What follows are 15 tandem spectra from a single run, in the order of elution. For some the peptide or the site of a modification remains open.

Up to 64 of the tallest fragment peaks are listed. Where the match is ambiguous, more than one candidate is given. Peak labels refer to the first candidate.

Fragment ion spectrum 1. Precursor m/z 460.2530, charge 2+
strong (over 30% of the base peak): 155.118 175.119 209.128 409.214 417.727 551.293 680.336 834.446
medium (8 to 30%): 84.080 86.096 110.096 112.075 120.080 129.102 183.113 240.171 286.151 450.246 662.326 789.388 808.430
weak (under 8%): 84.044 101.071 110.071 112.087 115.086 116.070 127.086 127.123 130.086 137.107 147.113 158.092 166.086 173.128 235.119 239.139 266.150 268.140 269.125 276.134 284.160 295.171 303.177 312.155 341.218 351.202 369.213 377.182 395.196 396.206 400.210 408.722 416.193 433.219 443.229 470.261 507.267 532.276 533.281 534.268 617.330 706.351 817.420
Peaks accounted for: none
Plausible peptides: no peptide assigned

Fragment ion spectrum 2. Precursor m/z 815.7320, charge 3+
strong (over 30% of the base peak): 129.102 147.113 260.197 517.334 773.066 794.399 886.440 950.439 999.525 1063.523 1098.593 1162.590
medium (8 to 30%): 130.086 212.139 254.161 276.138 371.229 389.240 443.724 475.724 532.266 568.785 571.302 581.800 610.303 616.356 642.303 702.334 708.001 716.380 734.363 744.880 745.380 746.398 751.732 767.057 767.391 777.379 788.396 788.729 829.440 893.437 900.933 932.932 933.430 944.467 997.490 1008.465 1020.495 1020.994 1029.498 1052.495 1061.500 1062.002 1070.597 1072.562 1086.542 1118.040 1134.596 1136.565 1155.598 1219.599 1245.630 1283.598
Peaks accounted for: none
Plausible peptides: no reliable match

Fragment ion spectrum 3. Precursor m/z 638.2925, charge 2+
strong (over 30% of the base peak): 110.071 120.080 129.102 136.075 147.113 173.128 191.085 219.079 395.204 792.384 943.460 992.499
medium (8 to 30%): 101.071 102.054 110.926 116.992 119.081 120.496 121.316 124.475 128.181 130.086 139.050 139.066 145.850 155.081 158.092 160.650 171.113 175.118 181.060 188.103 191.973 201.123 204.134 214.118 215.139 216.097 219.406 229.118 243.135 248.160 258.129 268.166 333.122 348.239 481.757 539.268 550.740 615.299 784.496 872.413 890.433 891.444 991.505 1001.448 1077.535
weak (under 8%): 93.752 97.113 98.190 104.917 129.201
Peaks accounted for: none
Plausible peptides: unknown

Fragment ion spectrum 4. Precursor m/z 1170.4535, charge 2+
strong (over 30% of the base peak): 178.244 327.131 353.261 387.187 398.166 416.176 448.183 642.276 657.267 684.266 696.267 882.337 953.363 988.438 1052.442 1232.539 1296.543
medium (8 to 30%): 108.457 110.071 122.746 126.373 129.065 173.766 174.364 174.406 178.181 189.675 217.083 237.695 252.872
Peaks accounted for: none
Plausible peptides: unassigned

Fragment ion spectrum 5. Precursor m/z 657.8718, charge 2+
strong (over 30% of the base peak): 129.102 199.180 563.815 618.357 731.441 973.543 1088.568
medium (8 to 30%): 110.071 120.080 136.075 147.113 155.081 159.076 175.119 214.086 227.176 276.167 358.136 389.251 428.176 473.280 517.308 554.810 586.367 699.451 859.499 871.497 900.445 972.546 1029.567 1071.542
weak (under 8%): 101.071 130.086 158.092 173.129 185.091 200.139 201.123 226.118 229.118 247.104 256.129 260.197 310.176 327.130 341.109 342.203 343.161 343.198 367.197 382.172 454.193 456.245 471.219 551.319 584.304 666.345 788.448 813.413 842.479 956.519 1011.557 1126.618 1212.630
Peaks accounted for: none
Plausible peptides: unidentified
Several fragments fit a peptide of similar m/z: GEPGTGDIIQAVR, 2+, precursor 656.84. Ions: 175.119 -> y1, 473.280 -> y4, 586.367 -> y5, 699.451 -> y6, 871.497 -> y8, 972.546 -> y9, 1029.567 -> y10, 1126.618 -> y11

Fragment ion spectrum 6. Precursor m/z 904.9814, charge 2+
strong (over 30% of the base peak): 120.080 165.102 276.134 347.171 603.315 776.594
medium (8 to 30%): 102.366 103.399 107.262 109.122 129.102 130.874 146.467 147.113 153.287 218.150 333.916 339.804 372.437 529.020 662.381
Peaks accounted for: none
Plausible peptides: no peptide assigned

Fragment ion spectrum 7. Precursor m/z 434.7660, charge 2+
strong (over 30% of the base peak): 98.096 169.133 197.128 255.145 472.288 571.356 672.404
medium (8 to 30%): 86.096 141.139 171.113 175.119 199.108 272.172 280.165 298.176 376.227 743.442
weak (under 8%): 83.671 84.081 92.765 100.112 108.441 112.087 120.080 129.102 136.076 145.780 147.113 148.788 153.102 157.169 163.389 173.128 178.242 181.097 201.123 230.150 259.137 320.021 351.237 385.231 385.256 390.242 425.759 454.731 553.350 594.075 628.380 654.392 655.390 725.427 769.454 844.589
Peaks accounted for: none
Plausible peptides: unidentified

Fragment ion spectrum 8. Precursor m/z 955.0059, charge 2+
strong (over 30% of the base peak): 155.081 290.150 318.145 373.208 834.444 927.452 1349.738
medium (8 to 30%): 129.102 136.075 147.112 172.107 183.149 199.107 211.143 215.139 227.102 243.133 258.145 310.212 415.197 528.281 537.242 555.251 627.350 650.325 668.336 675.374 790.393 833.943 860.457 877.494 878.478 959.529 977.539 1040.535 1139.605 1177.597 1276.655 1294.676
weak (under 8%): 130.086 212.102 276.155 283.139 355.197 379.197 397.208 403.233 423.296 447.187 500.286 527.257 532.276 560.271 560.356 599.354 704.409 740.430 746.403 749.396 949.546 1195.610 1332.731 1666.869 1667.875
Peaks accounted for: none
Plausible peptides: unknown

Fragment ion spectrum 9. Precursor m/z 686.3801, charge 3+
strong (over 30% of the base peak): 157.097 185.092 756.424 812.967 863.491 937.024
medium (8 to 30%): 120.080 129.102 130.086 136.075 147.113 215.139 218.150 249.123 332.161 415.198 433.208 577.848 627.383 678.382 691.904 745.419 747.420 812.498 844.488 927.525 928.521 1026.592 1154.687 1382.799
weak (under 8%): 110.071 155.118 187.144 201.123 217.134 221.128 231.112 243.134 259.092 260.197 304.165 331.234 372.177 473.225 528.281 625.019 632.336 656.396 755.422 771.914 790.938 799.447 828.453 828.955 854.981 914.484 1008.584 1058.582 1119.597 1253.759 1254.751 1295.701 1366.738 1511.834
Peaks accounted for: none
Plausible peptides: none found

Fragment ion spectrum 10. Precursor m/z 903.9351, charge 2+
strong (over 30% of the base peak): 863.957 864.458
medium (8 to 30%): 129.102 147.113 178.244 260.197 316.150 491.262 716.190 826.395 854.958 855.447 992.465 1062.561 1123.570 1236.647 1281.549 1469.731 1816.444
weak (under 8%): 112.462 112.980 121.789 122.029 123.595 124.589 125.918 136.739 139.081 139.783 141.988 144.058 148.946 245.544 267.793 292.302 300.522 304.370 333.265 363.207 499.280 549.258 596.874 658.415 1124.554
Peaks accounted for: none
Plausible peptides: not identified

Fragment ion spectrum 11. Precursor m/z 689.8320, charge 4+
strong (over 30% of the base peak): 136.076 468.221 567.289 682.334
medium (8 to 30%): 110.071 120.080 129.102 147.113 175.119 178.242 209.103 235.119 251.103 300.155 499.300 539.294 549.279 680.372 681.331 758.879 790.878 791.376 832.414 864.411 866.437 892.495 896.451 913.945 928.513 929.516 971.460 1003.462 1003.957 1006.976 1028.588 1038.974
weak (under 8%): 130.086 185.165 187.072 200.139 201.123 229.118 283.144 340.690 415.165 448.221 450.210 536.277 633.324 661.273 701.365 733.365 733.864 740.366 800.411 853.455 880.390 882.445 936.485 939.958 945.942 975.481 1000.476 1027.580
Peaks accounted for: 147.113 -> y1, 536.277 -> y4, 740.366 -> y6, 853.455 -> y7, 1000.476 -> y8, 633.324 -> y10 2+, 733.365 -> y12 2+, 790.878 -> y13 2+, 864.411 -> y14 2+, 945.942 -> y15 2+, 1003.462 -> y16 2+, 1038.974 -> y17 2+, 209.103 -> b2, 468.221 -> b5, 567.289 -> b6, 680.372 -> b7, 340.690 -> b7 2+, 866.437 -> b9, 129.102 -> y1-H2O, 130.086 -> y1-NH3, 936.485 -> y8-CH4SO, 701.365 -> y12-CH4SO 2+, 758.879 -> y13-CH4SO 2+, 832.414 -> y14-CH4SO 2+, 913.945 -> y15-CH4SO 2+, 971.460 -> y16-CH4SO 2+, 1006.976 -> y17-CH4SO 2+, 450.210 -> b5-H2O, 549.279 -> b6-H2O, 539.294 -> a6, 187.072 -> internal AD, 300.155 -> internal IAD, 110.071 -> Imm-H, 120.080 -> Imm-F, 136.076 -> Imm-Y, 733.864 -> y12 2+ iso1, 791.376 -> y13 2+ iso1, 1003.957 -> y16 2+ iso1
Plausible peptides:
#1 HASTAVIADYFDAEHKM[Oxidation]LGFLM[Oxidation]EK [likely, 80%]
#2 HASTAVIADYFDAEHKM[Oxidation]LGYLMEK [unlikely, 15%]
Different peptides fit this precursor.

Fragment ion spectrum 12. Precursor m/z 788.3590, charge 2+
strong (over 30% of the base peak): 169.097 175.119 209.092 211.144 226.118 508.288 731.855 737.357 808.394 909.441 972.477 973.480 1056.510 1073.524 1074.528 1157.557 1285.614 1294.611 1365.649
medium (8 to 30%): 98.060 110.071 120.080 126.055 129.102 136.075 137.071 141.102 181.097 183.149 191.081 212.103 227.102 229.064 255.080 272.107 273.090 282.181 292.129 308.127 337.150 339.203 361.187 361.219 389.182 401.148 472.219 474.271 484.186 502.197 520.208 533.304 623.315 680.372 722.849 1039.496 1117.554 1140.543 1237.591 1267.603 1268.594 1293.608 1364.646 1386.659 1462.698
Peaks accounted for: none
Plausible peptides: no confident match
Several fragments fit a peptide of similar m/z: LPAGYTYEFSGLTR, 2+, precursor 787.89. Ions: 175.119 -> y1, 211.144 -> b2, 282.181 -> b3, 339.203 -> b4, 533.304 -> y5, 680.372 -> y6, 972.477 -> y8, 1073.524 -> y9, 1293.608 -> y11, 1364.646 -> y12

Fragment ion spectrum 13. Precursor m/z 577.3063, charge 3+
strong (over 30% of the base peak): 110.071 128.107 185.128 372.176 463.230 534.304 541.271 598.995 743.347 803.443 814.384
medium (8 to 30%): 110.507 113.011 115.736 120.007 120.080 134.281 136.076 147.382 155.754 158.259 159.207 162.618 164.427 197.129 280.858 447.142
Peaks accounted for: none
Plausible peptides: no peptide assigned

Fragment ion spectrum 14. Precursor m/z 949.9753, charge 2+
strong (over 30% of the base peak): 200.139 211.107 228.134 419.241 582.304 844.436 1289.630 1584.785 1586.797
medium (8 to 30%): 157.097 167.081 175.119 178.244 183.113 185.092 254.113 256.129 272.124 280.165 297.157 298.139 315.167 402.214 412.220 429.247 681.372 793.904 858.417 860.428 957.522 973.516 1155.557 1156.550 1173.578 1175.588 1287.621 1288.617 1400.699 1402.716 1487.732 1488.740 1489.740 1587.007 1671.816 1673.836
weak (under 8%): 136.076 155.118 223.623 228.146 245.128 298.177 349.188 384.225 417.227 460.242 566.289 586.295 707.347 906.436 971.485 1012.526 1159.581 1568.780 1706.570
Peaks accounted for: none
Plausible peptides: no confident match

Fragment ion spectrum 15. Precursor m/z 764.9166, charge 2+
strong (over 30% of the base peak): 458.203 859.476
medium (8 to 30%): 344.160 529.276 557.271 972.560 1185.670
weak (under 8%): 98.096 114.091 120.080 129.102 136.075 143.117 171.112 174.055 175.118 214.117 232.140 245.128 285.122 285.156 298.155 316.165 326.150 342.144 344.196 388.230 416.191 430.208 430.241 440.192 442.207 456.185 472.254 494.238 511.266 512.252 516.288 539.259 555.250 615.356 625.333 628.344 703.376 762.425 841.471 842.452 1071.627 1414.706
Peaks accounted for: none
Plausible peptides: no confident match

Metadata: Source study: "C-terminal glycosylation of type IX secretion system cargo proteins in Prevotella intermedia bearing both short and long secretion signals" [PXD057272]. Species: Prevotella intermedia ATCC 25611 = DSM 20706. Sample details: strain: ATCC 25611; medium: brain-heart infusion and tryptic soy broth with hemin, vitamin K and cysteine; time: 24 h growth. The enzyme used for digestion was trypsin. The instrument was Orbitrap Fusion Lumos.